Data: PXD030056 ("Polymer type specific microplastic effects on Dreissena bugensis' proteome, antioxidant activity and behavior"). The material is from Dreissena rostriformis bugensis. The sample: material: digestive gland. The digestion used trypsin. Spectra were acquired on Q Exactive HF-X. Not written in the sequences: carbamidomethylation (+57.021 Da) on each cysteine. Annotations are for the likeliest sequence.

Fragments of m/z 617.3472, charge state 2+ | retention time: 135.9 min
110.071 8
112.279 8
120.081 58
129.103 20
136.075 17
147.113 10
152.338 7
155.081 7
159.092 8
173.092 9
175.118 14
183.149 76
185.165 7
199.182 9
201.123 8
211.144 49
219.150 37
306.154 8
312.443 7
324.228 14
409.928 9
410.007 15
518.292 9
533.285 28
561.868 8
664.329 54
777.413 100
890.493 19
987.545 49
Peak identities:
imm F	120.081
y1+	175.118
internal PI-CO	183.149
internal PI	211.144
a2+	219.150
internal PII	324.228
y5+	533.285
y6+	664.329
y7+	777.413
y8+	890.493
y9+	987.545
Match: FVPIIMGLGMR - 0.99
Formula: C57H96N14O12S2
Calculated monoisotopic mass: 1232.6774 Da
Intensity explained: 74%
Cleavages seen: 6 of 10
Source protein: Diaphanous (DPMN_113377, A0A9D4KIK3)
Observed mass: 1232.680 Da